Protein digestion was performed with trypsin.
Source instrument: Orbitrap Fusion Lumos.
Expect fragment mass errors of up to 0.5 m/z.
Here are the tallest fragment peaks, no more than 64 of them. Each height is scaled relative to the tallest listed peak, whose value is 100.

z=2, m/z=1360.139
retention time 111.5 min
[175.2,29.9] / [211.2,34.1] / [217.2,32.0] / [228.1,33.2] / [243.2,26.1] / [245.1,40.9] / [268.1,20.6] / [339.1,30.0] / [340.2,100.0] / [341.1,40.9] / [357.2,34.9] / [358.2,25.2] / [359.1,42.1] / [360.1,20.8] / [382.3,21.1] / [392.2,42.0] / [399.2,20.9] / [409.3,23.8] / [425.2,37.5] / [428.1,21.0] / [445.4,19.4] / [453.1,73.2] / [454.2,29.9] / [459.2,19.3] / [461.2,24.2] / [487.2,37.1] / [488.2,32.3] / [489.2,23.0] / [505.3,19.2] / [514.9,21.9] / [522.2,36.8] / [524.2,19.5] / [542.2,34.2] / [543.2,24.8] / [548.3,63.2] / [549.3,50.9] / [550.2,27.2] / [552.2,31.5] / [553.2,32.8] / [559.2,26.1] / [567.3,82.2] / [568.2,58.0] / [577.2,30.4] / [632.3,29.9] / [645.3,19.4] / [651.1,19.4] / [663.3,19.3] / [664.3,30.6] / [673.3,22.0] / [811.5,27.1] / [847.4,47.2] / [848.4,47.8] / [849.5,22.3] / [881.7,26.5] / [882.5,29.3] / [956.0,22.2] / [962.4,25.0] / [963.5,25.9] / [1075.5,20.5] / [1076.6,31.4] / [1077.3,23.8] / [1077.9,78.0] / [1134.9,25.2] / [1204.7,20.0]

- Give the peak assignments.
  y1 +R	175.2
y4 +ELM	548.3
y5 +D	663.3
y7 +AL	847.4
y8 +D	962.4
y9 +L	1075.5
y18²⁺	1077.3
b2 +[Gln->pyro-Glu]-QV	211.2
b3 +E	340.2
b4 +L	453.1
b5 +N	567.3
b6 +P	664.3
b7 +F	811.5
y5-H2O	645.3
a4	425.2
b4 isotope	454.2

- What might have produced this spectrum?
  [Gln->pyro-Glu]-QVELNPFFC[Carbamidomethyl]PDADKLDALDELMR - confident, 99%

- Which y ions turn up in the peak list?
  y1, y4, y5, y7, y8, y9 and y18.

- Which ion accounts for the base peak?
  At m/z 340.2: b3, corresponding to the first 3 residues (QVE), charge 1+.